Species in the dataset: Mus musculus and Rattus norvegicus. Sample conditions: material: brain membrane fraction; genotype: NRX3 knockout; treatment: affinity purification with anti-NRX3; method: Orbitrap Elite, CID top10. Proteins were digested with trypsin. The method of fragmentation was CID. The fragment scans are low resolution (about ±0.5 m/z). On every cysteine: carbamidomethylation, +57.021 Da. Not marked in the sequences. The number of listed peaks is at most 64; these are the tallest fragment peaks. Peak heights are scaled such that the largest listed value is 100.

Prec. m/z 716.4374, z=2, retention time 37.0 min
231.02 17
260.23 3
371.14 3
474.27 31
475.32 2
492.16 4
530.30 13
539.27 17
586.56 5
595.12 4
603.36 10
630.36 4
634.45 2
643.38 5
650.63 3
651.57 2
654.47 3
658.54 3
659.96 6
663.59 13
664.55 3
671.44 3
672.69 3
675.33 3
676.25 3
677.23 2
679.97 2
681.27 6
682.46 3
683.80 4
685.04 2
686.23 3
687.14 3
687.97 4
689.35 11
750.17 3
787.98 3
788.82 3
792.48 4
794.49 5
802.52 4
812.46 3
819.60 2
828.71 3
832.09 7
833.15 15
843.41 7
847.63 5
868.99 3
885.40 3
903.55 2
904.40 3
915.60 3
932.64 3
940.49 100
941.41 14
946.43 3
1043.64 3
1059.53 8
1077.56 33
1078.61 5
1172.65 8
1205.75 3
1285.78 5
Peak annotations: 260.23 is y2; 630.36 is y5; 843.41 is y7; 940.49 is y8; 1077.56 is y9; 539.27 is y9++; 1205.75 is y10; 603.36 is y10++; 659.96 is y11++; 492.16 is b4; 802.52 is b7; 915.60 is b8; 1043.64 is b9; 1172.65 is b10; 1285.78 is b11; 371.14 is y3-H2O; 1059.53 is y9-H2O; 530.30 is y9-H2O++; 474.27 is b4-H2O; 941.41 is y8 iso1; 1078.61 is y9 iso1
Candidates: {"LLKHPNVIQELK": "confident, 99%"}
PTMs: none; Theoretical neutral mass: 1430.8609 Da; Error: -0.5 ppm